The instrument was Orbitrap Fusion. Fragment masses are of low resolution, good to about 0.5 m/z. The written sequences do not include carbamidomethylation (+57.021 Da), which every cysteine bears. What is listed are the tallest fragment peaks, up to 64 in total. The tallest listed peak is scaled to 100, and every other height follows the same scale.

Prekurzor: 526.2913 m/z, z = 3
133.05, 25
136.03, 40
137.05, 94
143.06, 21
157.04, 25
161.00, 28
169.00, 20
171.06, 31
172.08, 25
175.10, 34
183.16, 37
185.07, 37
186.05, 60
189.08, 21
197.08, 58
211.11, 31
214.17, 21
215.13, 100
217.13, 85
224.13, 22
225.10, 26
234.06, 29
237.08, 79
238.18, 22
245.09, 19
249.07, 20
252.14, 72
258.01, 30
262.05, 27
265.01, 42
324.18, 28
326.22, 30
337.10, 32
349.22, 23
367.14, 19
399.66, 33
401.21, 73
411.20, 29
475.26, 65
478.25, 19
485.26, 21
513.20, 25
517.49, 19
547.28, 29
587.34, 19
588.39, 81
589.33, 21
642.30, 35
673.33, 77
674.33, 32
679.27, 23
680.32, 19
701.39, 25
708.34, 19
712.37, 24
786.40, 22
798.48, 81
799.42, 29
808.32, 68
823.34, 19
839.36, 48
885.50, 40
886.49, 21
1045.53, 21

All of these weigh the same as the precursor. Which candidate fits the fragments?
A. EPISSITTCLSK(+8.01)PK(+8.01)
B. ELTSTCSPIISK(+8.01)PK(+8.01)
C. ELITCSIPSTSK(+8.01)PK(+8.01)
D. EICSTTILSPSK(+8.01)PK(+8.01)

Option B. b and y ions matched: 5 for A, 10 for B, 4 for C and 5 for D.

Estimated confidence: confident
Peak labels: 137.05: y1-H2O | 215.13: a2 | 225.10: b2-H2O | 234.06: y2-H2O | 252.14: y2 | 349.22: y9^3 | 399.66: y7^2 | 475.26: y4 | 588.39: y5 | 589.33: y5 iso1 | 701.39: y6 | 712.37: b13^2 | 798.48: y7 | 799.42: y7 iso1 | 885.50: y8 | 886.49: y8 iso1 | 1045.53: y9